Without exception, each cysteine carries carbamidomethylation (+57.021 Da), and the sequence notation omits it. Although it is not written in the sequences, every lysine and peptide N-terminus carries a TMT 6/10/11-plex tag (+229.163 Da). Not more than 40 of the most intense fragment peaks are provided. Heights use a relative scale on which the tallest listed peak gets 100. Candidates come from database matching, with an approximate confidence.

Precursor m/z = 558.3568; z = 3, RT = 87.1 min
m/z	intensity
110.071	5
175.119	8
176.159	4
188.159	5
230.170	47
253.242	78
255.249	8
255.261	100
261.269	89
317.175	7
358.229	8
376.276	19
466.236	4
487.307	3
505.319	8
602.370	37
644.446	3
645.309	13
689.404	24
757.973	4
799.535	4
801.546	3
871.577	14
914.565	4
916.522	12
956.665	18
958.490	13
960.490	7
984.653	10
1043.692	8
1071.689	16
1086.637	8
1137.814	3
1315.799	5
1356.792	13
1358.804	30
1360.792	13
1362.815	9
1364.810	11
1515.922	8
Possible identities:
#1 KGLGGLSPEK (99%)
PTMs: only the fixed ones
Molecular formula: C67[13C]12H136N15[15N]3O20
Bond coverage: 8 of 9
Organism: Mytilus galloprovincialis
Measured neutral mass: 1672.049 Da
Order taken from the database: none
Peak annotations: 230.170: whole tag | 376.276: y1 | 487.307: y2-H2O | 505.319: y2 | 602.370: y3 | 644.446: b2 | 689.404: y4 | 871.577: b5 | 916.522: y7 | 956.665: a6 | 984.653: b6 | 1043.692: a7 | 1071.689: b7 | 1086.637: y9

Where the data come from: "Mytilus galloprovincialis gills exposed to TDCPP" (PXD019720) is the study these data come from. Sample: Mytilus galloprovincialis. Experimental condition: run type: fraction series; material: gills; mixed conditions: control, solvent control (acetone) and TDCPP 10 µg/L at 7 and 28 days; extract: high pH reversed-phase peptide fraction; fraction: fraction 7. Protein digestion was performed with trypsin. The data come from LTQ Orbitrap Elite.